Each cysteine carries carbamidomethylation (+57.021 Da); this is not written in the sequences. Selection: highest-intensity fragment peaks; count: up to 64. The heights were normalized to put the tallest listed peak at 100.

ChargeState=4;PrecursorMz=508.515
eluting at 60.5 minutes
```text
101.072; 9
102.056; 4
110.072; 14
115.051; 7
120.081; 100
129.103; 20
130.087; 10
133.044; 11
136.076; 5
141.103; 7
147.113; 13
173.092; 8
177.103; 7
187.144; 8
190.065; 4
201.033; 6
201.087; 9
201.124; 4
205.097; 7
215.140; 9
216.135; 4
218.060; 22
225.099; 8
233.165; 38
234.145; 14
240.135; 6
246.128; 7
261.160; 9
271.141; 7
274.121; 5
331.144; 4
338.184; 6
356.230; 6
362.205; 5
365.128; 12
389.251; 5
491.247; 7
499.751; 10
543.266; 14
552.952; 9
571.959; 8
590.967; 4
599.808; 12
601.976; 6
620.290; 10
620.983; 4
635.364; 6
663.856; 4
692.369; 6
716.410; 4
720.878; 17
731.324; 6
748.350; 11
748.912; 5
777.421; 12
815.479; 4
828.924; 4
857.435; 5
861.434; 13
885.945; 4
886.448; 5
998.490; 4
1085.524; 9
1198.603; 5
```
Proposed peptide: LFGCLK(gg)ISHLQEEQSK
Reliability: 99%
Runners-up: none found
Modifications: a diglycine remnant of ubiquitin on K6
Elemental formula: C88H143N25O28S
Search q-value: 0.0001
Species: Homo sapiens
Precursor neutral mass: 2030.031 Da
Residues the ladder does not order: L1-F2
Fragment matches:
147.113 y1
234.145 y2
362.205 y3
491.247 y4
246.128 y4^2
620.290 y5
748.350 y6
861.434 y7
998.490 y8
499.751 y8^2
1085.524 y9
543.266 y9^2
1198.603 y10
599.808 y10^2
720.878 y11^2
777.421 y12^2
857.435 y13^2
571.959 y13^3
885.945 y14^2
590.967 y14^3
261.160 b2
129.103 y1-H2O
130.087 y1-NH3
216.135 y2-H2O
173.092 y3-NH3^2
731.324 y6-NH3
233.165 a2
177.103 int FG-CO
190.065 int GC-CO
201.124 int IS
205.097 int FG
218.060 int GC
225.099 int SH
274.121 int CL
331.144 int GCL
338.184 int ISH
356.230 int LK(gg)
365.128 int FGC
101.072 Imm-Q
102.056 Imm-E
110.072 Imm-H
120.081 Imm-F
133.044 Imm-C(cam)
886.448 y14^2 M+1

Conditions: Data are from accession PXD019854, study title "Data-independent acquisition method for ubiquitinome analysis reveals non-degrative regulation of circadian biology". Sample origin: Homo sapiens. Recorded for this sample: strain: U2OS; material: cells; treatment: MG132 (proteasome inhibitor); dose: 10 µM; time: 4 h; medium: DMEM with 10% fetal bovine serum; extract: diGly (K-ε-GG) antibody enrichment; fraction: pool P2. enzyme=trypsin. Spectra were recorded on Q Exactive using HCD fragmentation.